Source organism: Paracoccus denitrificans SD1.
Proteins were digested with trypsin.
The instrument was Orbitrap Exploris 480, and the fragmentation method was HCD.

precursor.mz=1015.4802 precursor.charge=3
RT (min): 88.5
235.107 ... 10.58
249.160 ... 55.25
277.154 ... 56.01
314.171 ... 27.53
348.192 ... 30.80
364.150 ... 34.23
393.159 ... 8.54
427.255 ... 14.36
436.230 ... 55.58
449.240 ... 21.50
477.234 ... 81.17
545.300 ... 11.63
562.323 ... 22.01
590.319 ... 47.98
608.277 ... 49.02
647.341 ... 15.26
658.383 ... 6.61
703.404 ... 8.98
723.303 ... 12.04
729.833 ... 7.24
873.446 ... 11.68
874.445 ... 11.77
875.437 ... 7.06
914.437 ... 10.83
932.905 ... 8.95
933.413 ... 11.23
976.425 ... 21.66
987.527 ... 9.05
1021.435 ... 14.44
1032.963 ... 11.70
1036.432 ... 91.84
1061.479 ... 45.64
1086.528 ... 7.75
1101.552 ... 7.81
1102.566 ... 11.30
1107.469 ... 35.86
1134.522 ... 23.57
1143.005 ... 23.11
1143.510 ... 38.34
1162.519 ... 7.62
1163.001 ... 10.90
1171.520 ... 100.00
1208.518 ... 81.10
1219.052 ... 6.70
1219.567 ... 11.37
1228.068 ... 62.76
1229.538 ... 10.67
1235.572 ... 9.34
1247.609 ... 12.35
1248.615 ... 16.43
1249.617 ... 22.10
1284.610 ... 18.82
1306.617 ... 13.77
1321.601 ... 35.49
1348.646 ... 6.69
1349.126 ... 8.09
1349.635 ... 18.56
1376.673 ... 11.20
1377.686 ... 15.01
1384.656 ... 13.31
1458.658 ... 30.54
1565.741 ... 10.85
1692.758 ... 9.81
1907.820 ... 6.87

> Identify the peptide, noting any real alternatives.
IYAEILGYGLSGDAYHITAPSEDGDGGFR
Confidence: 99%
Could also be: -

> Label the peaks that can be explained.
436.230 (y4), 608.277 (y6), 723.303 (y7), 1036.432 (y10), 1107.469 (y11), 1208.518 (y12), 1321.601 (y13), 1458.658 (y14), 729.833 (y14²⁺), 1692.758 (y16), 932.905 (y18²⁺), 976.425 (y19²⁺), 1032.963 (y20²⁺), 1061.479 (y21²⁺), 1143.005 (y22²⁺), 1171.520 (y23²⁺), 1228.068 (y24²⁺), 1284.610 (y25²⁺), 1349.126 (y26²⁺), 277.154 (b2), 348.192 (b3), 477.234 (b4), 590.319 (b5), 703.404 (b6), 1162.519 (y23-H2O²⁺), 1163.001 (y23-NH3²⁺), 1219.052 (y24-H2O²⁺), 249.160 (a2), 449.240 (a4), 562.323 (a5), 235.107 (int. YA), 314.171 (int. AEI), 364.150 (int. YAE), 427.255 (int. AEIL), 933.413 (y18²⁺ iso1), 1143.510 (y22²⁺ iso1), 1349.635 (y26²⁺ iso1)

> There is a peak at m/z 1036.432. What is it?
The ion y10 accounts for m/z 1036.432: the last 10 residues (PSEDGDGGFR), charge 1+.

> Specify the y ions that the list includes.
y4, y6, y7, y10, y11, y12, y13, y14, y16, y18, y19, y20, y21, y22, y23, y24, y25 and y26.

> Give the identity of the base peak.
It is y23²⁺ at m/z 1171.520: the last 23 residues (GYGLSGDAYHITAPSEDGDGGFR), charge 2+.